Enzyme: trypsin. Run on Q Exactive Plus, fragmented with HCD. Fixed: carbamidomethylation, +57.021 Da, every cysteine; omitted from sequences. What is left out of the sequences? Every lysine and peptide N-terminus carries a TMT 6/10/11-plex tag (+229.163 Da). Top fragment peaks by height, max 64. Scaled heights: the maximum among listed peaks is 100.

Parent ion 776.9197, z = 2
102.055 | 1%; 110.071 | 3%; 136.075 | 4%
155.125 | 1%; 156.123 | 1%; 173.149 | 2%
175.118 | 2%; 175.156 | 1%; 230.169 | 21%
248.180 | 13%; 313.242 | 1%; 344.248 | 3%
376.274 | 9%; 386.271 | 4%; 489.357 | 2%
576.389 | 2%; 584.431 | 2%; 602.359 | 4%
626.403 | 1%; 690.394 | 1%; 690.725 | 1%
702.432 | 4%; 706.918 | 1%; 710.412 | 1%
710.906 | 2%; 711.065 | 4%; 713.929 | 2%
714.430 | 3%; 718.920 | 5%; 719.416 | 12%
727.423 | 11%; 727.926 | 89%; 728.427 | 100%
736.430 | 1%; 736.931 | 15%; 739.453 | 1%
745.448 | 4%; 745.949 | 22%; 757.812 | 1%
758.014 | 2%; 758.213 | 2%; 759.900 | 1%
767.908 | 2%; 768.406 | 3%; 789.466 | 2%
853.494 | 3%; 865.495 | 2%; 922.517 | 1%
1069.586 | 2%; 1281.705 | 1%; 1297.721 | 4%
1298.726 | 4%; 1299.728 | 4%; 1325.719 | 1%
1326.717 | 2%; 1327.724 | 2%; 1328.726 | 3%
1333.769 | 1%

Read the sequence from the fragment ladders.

Precursor: m/z 776.9197; charge: 2+; neutral mass: 1551.825 Da.

y ions, from the C-terminus, starting at water plus a proton (19.018):
y1 376.274: +357.256 = K(+229.16)
y2 489.357: +113.083 = L/I
y3 576.389: +87.032 = S
y4 739.453: +163.064 = Y
y5 853.494: +114.041 = N
Difference between MH+ and the last y ion: 699.34 = a gap of unknown composition

The steps fix [gap 699.34]NYSLK, where a mass stands for residues that they leave open. Any L could be I.

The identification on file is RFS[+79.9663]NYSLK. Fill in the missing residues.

Gap 699.34 -> [+229.1629]-RFS[+79.9663] (699.331)
Total: 1551.822 Da calculated, 1551.825 Da from the precursor.

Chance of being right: 99%
Matched peaks: imm(Y) 136.075; cleaved tag 230.169; y1 376.274; b1 386.271; y2 489.357; y3 576.389; b3-H3PO4 602.359; p-H3PO4++ 727.926; p-H3PO4++ isotope 728.427; y4 739.453; p-H2O++ 767.908; p-NH3++ 768.406; y5 853.494; y6-H3PO4 922.517; y7-H3PO4 1069.586